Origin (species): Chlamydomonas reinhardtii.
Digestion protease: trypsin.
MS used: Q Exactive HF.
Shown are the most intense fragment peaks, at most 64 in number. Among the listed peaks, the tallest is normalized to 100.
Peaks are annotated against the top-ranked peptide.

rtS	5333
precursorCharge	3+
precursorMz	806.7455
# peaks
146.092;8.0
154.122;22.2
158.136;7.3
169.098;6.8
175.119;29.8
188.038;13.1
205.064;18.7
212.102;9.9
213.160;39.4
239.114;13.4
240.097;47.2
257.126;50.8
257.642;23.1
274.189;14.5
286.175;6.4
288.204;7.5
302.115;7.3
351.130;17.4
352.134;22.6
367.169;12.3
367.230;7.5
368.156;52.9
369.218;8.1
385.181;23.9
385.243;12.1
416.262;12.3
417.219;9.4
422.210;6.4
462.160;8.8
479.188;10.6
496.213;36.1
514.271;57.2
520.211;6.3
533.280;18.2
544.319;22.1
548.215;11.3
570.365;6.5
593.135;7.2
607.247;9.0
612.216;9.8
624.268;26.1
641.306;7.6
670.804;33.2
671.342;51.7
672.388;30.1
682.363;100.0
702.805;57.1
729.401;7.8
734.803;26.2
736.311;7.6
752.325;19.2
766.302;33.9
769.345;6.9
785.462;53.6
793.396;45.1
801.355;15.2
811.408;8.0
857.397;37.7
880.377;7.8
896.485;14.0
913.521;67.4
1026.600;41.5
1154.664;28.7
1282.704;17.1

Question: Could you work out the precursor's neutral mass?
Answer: Evaluating 3 × (m/z − 1.00728) gives 2417.215 Da.

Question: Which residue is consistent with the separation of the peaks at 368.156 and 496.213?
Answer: Peak-to-peak difference 128.057; matches glutamine (Q), residue mass 128.059.

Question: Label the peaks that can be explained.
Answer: y1 = 175.12; y2 = 288.20; y3 = 416.26; y4 = 544.32; y5 = 672.39; y6 = 785.46; y7 = 913.52; y8 = 1026.60; y9 = 1154.66; y10 = 1282.70; b2 = 240.10; b3 = 368.16; b4 = 496.21; b5 = 624.27; b6 = 752.33; b7 = 880.38; y7-NH3 = 896.49; b3-NH3 = 351.13; b4-NH3 = 479.19; b5-NH3 = 607.25; a2 = 212.10; int QQQ = 385.18

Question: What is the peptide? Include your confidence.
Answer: [Gln->pyro-Glu]-QQQQQQQQQQQLQLQQQLR
Confidence: firm, 99%
Lower-ranked matches: none found